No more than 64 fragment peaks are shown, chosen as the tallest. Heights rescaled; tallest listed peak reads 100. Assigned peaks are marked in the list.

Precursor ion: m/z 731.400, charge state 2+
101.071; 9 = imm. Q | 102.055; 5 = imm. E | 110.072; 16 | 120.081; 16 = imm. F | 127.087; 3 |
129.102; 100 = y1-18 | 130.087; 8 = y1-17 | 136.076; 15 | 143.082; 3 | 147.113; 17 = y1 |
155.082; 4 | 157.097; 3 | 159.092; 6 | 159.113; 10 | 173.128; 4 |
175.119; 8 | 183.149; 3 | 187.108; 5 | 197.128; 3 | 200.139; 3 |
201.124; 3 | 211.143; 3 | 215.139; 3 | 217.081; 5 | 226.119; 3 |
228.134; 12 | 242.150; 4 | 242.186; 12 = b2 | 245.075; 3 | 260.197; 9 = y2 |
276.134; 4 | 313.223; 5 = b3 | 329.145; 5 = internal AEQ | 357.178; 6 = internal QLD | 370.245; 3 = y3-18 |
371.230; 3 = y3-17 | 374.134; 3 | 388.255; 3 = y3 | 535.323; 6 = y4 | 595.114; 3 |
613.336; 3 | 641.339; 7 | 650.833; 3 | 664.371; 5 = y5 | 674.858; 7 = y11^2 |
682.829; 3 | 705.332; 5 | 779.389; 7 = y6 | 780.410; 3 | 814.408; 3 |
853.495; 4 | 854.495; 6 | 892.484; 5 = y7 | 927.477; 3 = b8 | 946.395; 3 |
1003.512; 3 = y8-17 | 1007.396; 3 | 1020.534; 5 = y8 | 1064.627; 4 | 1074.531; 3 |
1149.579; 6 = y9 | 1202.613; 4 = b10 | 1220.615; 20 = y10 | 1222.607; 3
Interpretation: LKAEQLDEFQIK (confidence 99%)
Mods: none; Chemical formula: C66H108N16O21; Monoisotopic mass: 1460.7875 Da; Backbone bonds with an ion: 11 of 11; Source protein: RNA cytidine acetyltransferase (l(1)G0020, Q9W3C1); Protein positions: 930-941; Protein's organism: Drosophila melanogaster; Observed mass: 1460.785 Da

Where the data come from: The origin of the sample is Drosophila melanogaster. Digestion: trypsin. Instrument: Q Exactive, HCD.